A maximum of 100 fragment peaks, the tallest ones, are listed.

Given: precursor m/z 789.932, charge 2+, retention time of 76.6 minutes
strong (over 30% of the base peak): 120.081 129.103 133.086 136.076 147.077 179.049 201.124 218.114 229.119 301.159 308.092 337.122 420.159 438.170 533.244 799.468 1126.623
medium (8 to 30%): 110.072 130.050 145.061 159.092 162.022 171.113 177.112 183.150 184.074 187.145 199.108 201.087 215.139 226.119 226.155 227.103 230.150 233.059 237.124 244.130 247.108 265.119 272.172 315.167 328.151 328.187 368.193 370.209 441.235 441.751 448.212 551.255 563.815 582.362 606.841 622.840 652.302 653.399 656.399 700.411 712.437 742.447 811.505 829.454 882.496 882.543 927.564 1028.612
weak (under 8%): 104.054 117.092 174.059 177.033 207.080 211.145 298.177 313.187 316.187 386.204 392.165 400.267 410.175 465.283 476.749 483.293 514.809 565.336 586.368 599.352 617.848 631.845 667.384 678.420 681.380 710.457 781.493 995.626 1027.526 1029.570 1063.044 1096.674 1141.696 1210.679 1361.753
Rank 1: (+42.01)-MYTITKGPSKLVAQ (99%)
Molecular formula: C71H119N17O21S; Share of listed intensity explained: 36%; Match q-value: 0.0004; Species: Mus musculus
Peak identities: 147.077: y1+; 218.114: y2+; 742.447: y7+; 799.468: y8+; 927.564: y9+; 1028.612: y10+; 514.809: y10++; 1141.696: y11+; 174.059: b1+; 337.122: b2+; 438.170: b3+; 551.255: b4+; 652.302: b5+; 631.845: b11++; 1361.753: b12+; 681.380: b12++; 130.050: y1-NH3+; 201.087: y2-NH3+; 420.159: b3-H2O+; 533.244: b4-H2O+; 622.840: b11-H2O++; 410.175: a3+; 298.177: internal TIT-H2O; 313.187: internal PSK; 316.187: internal TIT; 370.209: internal KGPS; 104.054: M immonium; 136.076: Y immonium

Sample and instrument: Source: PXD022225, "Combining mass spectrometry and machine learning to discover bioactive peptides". The specimen is from Mus musculus. The peptides were not produced by a protease digestion step. Fragmentation used: HCD.